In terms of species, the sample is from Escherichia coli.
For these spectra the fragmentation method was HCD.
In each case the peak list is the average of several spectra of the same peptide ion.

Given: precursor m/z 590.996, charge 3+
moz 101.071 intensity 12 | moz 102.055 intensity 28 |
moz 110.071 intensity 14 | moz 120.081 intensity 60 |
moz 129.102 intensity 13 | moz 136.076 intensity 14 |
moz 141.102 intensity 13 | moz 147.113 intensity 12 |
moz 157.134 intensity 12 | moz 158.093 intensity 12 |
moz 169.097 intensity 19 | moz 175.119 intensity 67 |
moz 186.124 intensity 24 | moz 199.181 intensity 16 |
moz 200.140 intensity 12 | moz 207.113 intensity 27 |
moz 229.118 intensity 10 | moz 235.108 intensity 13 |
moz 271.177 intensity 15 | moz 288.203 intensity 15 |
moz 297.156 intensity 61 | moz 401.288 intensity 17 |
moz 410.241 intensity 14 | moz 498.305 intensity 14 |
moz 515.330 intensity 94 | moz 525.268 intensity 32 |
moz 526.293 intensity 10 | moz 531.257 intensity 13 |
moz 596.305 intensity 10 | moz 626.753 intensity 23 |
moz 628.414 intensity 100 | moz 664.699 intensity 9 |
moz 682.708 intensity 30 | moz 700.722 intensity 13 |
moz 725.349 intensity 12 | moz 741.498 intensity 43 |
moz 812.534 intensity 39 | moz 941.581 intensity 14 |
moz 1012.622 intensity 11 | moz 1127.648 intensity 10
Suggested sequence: FSPAQLDAEALINLLR, very strong
Mods: none
Calculated monoisotopic mass: 1769.9676 Da
Intensity explained: 78%
Protein match: Sulfite reductase [NADPH] flavoprotein alpha-component (cysJ, P38038)
Taxon: Escherichia coli
Residues whose order the peaks leave open: F1-S2, P3-Q5
What each peak is: immonium Q = 101.071, immonium E = 102.055, immonium F = 120.081, PA-CO internal = 141.102, y1-NH3+ = 158.093, PA internal = 169.097, y1+ = 175.119, a2+ = 207.113, LD internal = 229.118, b2+ = 235.108, y2-NH3+ = 271.177, y2+ = 288.203, PAQ internal = 297.156, y3+ = 401.288, PAQL internal = 410.241, y4-NH3+ = 498.305, y4+ = 515.330, PAQLD internal = 525.268, b5+ = 531.257, PAQLDA internal = 596.305, y5+ = 628.414, y6+ = 741.498, y7+ = 812.534, y8+ = 941.581, y9+ = 1012.622, y10+ = 1127.648